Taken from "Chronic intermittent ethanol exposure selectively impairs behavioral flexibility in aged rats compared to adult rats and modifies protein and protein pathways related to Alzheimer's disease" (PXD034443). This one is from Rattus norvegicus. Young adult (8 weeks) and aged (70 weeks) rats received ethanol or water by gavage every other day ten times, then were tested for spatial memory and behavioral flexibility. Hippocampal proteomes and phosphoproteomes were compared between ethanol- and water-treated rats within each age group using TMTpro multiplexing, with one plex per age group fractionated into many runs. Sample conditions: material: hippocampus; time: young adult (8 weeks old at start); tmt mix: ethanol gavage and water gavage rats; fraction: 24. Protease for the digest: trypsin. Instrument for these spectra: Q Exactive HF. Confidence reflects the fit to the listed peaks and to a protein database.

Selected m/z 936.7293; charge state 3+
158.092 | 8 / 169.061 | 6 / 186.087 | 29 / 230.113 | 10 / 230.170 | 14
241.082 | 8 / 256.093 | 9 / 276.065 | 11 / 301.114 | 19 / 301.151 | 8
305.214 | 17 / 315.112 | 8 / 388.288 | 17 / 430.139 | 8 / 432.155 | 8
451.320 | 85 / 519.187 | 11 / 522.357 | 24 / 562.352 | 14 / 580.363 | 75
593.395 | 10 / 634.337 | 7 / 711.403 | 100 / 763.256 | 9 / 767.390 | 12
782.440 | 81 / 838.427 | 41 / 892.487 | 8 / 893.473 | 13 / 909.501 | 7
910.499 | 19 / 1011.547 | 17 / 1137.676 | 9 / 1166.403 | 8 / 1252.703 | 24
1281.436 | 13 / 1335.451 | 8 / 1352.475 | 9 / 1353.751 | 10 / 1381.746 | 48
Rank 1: NADMSEDM[+15.9949]QQDAVDC[+57.0215]ATQAMEK[+304.2071] (very strong)
PTMs: oxidation on M8, carbamidomethylation on C15 and a TMTpro tag on K22
Formula: C103[13C]7H179N29[15N]2O46S4
Backbone bonds with an ion: 14 of 21
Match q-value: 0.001
Protein match: Dynein light chain 2, cytoplasmic (Dynll2, Q78P75)
Protein positions: 10-31
Protein's organism: Rattus norvegicus
Observed mass: 2807.166 Da
Order not fixed by the main ion series: N1-A2, E6-D7, M8-Q10, V13-A16
Fragment matches: 451.32 y1 | 580.36 y2 | 711.40 y3 | 782.44 y4 | 910.50 y5 | 1011.55 y6 | 186.09 b2 | 301.11 b3 | 432.16 b4 | 519.19 b5 | 763.26 b7 | 1166.40 b10 | 1281.44 b11 | 1352.48 b12 | 562.35 y2-H2O | 892.49 y5-H2O | 893.47 y5-NH3 | 169.06 b2-NH3 | 1335.45 b12-NH3 | 158.09 a2 | 230.11 internal TQ | 276.07 internal DC[+57.0215] | 301.15 internal ATQ | 305.21 intact tag